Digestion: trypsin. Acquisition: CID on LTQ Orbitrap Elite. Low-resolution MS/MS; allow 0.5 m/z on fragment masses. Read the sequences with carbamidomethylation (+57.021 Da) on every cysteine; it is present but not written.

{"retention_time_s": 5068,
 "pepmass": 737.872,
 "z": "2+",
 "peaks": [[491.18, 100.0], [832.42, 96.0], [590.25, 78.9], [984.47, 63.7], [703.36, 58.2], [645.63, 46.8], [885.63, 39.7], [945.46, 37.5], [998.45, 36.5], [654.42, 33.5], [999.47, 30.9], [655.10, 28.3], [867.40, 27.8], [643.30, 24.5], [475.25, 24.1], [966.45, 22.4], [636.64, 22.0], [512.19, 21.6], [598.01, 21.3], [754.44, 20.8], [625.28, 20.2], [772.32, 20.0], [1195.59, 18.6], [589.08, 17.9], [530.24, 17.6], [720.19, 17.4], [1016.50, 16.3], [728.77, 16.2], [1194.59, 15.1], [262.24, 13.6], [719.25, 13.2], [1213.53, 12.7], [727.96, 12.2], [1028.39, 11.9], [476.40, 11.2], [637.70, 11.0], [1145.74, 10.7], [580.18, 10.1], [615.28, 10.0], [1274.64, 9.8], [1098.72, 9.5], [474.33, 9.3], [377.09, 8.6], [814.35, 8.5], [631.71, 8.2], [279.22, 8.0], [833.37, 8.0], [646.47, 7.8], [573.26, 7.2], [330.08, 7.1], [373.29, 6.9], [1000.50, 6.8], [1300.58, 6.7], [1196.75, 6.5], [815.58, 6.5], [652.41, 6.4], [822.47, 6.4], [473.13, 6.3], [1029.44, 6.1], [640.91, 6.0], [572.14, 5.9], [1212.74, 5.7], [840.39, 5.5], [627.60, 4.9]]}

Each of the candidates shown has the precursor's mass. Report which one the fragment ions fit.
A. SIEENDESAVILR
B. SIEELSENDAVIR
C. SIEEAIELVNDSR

C fits best. Count of matched b and y ions: 7 for A, 8 for B and 22 for C.

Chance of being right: 99%
Matched peaks: 262.24 = y2; 330.08 = b3; 377.09 = y3; 491.18 = y4; 512.19 = b5-H2O; 530.24 = b5; 590.25 = y5; 615.28 = a6; 625.28 = b6-H2O; 643.30 = b6; 703.36 = y6; 728.77 = prec-H2O^2; 772.32 = b7; 814.35 = y7-H2O; 832.42 = y7; 833.37 = y7 M+1; 867.40 = b8-H2O; 945.46 = y8; 966.45 = b9-H2O; 984.47 = b9; 1016.50 = y9; 1195.59 = b11-H2O; 1196.75 = b11-H2O M+1; 1213.53 = b11; 1274.64 = y11; 1300.58 = b12